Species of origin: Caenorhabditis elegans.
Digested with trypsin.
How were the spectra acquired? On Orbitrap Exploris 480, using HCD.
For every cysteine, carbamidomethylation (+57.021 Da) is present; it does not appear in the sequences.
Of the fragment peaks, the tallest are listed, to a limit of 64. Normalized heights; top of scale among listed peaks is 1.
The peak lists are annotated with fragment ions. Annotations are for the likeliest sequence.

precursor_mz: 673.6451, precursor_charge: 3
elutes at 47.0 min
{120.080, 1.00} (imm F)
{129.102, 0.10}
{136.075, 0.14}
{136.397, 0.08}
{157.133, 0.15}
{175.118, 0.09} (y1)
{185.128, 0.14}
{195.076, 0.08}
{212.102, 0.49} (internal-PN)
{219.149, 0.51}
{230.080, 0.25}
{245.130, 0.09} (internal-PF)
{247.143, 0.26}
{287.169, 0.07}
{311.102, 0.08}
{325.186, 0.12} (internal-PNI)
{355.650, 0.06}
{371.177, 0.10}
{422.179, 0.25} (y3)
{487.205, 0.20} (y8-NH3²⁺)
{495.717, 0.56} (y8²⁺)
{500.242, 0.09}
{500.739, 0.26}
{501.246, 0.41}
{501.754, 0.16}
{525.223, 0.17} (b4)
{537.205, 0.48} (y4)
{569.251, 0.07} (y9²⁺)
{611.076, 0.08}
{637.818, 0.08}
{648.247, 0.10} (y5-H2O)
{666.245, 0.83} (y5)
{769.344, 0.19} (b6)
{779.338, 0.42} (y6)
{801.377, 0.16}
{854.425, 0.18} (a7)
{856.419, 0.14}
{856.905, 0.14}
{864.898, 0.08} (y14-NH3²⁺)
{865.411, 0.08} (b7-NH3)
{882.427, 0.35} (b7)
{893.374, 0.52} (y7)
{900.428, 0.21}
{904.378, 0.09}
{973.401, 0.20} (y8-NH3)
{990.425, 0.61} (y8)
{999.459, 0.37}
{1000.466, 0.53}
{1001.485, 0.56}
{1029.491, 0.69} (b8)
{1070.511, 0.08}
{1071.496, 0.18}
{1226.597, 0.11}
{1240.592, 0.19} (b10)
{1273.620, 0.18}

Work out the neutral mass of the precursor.
2017.913 Da, i.e. (m/z − 1.00728) × 3.

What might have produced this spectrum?
LCNHPFLFPNIEDSCR (confidence 0.99)

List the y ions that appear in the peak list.
y1, y3, y4, y5, y6, y7, y8 and y9.

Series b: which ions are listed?
b4, b6, b7, b8 and b10.